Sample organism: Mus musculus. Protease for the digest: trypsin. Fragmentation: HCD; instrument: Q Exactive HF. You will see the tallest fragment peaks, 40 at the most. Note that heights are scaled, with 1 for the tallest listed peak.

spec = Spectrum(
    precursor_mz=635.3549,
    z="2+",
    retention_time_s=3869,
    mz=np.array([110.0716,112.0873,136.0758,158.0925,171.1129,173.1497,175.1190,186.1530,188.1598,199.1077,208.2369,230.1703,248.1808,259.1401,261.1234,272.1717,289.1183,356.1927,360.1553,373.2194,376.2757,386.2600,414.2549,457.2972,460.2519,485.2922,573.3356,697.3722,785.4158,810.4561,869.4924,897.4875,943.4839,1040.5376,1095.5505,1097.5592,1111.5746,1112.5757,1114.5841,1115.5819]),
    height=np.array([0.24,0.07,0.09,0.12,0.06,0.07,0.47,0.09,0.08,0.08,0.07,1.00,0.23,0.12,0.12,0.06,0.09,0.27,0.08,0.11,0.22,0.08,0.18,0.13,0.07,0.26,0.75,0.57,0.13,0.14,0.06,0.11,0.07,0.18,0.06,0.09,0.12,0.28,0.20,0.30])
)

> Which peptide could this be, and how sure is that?
1) (+229.16)-PSAPDLSPTR (prob. 99%)

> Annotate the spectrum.
112.0873 is imm. R-NH3 | 158.0925 is y1-NH3 | 171.1129 is int. PT-CO | 175.1190 is y1 | 199.1077 is int. PT | 230.1703 is cleaved tag | 259.1401 is y2-NH3 | 356.1927 is y3-NH3 | 373.2194 is y3 | 386.2600 is a2 | 414.2549 is b2 | 457.2972 is a3 | 460.2519 is y4 | 485.2922 is b3 | 573.3356 is y5 | 697.3722 is b5 | 785.4158 is y7 | 810.4561 is b6 | 869.4924 is a7 | 897.4875 is b7 | 943.4839 is y9

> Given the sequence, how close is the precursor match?
The calculated value is m/z 635.3537, and the resulting error is +2.0 ppm.

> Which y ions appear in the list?
y1, y3, y4, y5, y7 and y9.